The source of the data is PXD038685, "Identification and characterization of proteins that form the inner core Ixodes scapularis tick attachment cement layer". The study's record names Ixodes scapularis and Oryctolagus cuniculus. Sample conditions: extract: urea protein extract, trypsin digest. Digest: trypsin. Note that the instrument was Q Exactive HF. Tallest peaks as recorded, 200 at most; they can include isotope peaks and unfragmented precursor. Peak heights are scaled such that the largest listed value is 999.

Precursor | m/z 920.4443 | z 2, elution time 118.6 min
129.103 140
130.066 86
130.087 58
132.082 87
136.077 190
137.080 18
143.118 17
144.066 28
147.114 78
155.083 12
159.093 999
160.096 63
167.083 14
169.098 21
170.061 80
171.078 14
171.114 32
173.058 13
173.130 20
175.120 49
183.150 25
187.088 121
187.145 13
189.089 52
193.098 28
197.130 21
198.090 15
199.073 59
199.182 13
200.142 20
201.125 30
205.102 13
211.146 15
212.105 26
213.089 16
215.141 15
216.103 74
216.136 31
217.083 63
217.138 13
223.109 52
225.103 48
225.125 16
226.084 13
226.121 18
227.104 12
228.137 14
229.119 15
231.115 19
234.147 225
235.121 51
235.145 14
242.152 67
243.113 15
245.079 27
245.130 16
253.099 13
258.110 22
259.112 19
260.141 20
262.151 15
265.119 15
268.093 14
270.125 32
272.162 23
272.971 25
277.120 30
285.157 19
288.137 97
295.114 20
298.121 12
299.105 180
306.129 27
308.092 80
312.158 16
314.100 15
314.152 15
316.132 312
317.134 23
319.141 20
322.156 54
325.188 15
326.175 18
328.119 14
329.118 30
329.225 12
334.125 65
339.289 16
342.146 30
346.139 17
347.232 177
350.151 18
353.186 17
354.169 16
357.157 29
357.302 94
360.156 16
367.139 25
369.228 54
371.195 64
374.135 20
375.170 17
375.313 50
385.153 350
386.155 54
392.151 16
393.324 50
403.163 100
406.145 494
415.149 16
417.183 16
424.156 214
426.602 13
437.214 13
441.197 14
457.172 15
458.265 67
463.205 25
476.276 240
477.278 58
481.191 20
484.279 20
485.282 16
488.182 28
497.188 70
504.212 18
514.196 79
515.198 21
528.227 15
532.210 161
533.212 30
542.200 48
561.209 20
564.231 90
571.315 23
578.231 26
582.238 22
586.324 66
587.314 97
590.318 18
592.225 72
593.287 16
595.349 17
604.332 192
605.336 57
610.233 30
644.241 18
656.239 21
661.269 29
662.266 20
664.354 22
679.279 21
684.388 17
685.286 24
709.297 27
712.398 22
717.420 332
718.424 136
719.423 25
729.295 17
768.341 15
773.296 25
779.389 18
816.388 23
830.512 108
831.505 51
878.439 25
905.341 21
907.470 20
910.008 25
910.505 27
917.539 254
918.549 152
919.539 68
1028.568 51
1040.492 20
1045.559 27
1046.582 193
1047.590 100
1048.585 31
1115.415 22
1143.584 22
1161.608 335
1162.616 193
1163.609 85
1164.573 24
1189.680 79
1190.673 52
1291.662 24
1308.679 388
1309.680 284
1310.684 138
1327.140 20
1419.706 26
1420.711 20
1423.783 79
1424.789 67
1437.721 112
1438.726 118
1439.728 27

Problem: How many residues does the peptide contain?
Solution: Residues: 15.

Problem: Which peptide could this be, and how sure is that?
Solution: DTWEFDESILQELSK
Certainty: 0.99

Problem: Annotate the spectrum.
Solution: y1-H2O 129.103 | y1-NH3 130.087 | y1 147.114 | immonium W 159.093 | immonium W 13C 160.096 | int SI-CO 173.130 | a2 189.089 | b2-H2O 199.073 | int SI 201.125 | y2-H2O 216.136 | b2 217.083 | y2 234.147 | int LQ 242.152 | int DE 245.079 | int QE 258.110 | int EF-H2O 259.112 | int TW-CO 260.141 | int TW-H2O 270.125 | int EF 277.120 | int TW 288.137 | int WE-H2O 298.121 | int WE 316.132 | int WE 13C 317.134 | y3 347.232 | int LQE-H2O 353.186 | int LQE 371.195 | int EFD-H2O 374.135 | a3 375.170 | b3-H2O 385.153 | b3-H2O 13C 386.155 | int EFD 392.151 | b3 403.163 | int TWE 417.183 | y4-H2O 458.265 | int WEF 463.205 | y4 476.276 | y4 13C 477.278 | int ILQE 484.279 | a4 504.212 | b4-H2O 514.196 | b4-H2O 13C 515.198 | b4 532.210 | b4 13C 533.212 | int WEFD 578.231 | y5-H2O 586.324 | y5-NH3 587.314 | y5 604.332 | y5 13C 605.336 | b5-H2O 661.269 | b5 679.279 | y6 717.420 | y6 13C 718.424 | y6 13C2 719.423 | y7 830.512 | b7-H2O 905.341 | y8 917.539 | y8 13C 918.549 | y9-H2O 1028.568 | y9 1046.582 | y9 13C 1047.590 | y9 13C2 1048.585 | y10 1161.608 | y10 13C 1162.616 | y11-NH3 1291.662 | y11 1308.679 | y11 13C 1309.680 | y11 13C2 1310.684 | y12-H2O 1419.706 | y12-H2O 13C 1420.711 | y12 1437.721 | y12 13C 1438.726 | y12 13C2 1439.728

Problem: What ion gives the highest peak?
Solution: m/z 159.093 corresponds to immonium W, i.e. the immonium ion of tryptophan.

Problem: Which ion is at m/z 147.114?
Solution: m/z 147.114 is assigned as y1, that is, the last residue (K), charge 1+.

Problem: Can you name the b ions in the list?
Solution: b2, b3, b4 and b5.

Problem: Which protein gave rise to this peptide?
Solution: Putative vitellogenin-2 (A0A4D5RG15, Ixodes scapularis), residues 784 to 798; the same sequence is also encoded elsewhere (other genes: 1).